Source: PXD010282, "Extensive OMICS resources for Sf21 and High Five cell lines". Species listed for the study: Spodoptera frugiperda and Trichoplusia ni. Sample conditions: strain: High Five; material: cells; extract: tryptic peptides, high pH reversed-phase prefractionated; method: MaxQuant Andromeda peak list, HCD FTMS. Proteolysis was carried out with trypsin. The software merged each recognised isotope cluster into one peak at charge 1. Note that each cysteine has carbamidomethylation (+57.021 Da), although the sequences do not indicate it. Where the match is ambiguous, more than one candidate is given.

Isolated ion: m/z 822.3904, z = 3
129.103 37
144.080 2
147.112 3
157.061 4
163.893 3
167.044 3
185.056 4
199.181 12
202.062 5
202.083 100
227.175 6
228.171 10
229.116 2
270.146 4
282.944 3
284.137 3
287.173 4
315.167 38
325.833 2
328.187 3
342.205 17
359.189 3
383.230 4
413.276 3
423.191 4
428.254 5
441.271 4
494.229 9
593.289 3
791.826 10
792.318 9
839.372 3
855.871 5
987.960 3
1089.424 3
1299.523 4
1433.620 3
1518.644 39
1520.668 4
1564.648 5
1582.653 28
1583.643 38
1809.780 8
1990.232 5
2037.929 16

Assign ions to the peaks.
* 147.11 = y1
* 423.19 = y3
* 494.23 = y4
* 593.29 = y5
* 839.37 = y7
* 1299.52 = y11
* 1582.65 = y13
* 791.83 = y13^2
* 855.87 = y14^2
* 1809.78 = y15
* 2037.93 = y17
* 202.08 = b2
* 315.17 = b3
* 428.25 = b4
* 129.10 = y1-18
* 1518.64 = y13-64
* 1564.65 = y13-18
* 185.06 = b2-17
* 287.17 = a3
* 199.18 = int. II-28
* 227.18 = int. II
* 228.17 = int. VK
* 328.19 = int. LDV
* 342.21 = int. ILD
* 441.27 = int. ILDV

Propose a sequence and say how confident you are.
1. SNIILDVKPWDDETDMVAM[+15.9949]EK - high, 99%

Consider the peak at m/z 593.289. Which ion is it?
The signal at m/z 593.289 is annotated y5: the last 5 residues (VAMEK), charge 1+.

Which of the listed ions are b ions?
b2, b3 and b4.

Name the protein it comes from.
Probable elongation factor 1-delta isoform X1 (LOC113496314, A0A7E5VSF0, Trichoplusia ni), residues 186 to 206.